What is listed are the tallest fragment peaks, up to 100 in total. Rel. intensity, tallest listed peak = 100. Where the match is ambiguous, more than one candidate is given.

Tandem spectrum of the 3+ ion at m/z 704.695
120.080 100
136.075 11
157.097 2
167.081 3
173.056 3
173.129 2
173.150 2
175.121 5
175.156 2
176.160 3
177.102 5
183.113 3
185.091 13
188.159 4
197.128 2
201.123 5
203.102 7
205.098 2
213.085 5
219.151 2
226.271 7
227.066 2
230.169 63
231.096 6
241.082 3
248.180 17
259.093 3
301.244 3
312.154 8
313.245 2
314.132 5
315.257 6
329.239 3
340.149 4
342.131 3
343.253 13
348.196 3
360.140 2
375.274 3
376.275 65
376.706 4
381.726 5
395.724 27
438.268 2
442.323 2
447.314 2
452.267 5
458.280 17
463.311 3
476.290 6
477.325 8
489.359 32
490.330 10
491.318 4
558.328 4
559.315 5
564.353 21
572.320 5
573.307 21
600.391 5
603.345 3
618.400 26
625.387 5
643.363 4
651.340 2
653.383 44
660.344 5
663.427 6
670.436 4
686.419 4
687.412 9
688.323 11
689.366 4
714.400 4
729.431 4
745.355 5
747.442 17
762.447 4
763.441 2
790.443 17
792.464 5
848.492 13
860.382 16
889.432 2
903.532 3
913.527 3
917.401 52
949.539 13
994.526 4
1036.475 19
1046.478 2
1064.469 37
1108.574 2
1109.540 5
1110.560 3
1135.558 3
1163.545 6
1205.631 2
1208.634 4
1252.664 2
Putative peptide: [TMT6plex]-IDN[Deamidated]DGDGFVTTEELK[TMT6plex]
Confidence in the match: very high
Matched intensity: 61%
Protein: Reticulocalbin-1 (RCN1, Q15293)
Location: 91-105
Precursor neutral mass: 2111.063 Da
Order not shown by the fragments: D4-G5
Identified fragments: [(120.080, "imm F"), (173.056, "DG internal"), (173.129, "VT-CO internal"), (177.102, "GF-CO internal"), (183.113, "VT-H2O internal"), (185.091, "TT-H2O internal"), (201.123, "VT internal"), (203.102, "TT internal"), (205.098, "GF internal"), (213.085, "TE-H2O internal"), (230.169, "cleaved tag"), (231.096, "TE internal"), (241.082, "EE-H2O internal"), (259.093, "EE internal"), (315.257, "a1"), (342.131, "TEE-H2O internal"), (343.253, "b1"), (360.140, "TEE internal"), (376.275, "y1"), (458.280, "b2"), (489.359, "y2"), (573.307, "b3"), (600.391, "y3-H2O"), (618.400, "y3"), (729.431, "y4-H2O"), (745.355, "b5"), (747.442, "y4"), (848.492, "y5"), (860.382, "b6"), (917.401, "b7"), (949.539, "y6"), (1036.475, "a8"), (1064.469, "b8"), (1163.545, "b9")]

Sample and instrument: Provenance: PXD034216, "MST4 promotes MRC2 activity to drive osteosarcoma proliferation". The specimen is from Homo sapiens. Sample details: strain: SaOS-2; material: osteosarcoma cells; tmt mix: MST4 overexpression and empty vector control, three replicates each. Digestion: trypsin. These are HCD spectra acquired on Orbitrap Fusion.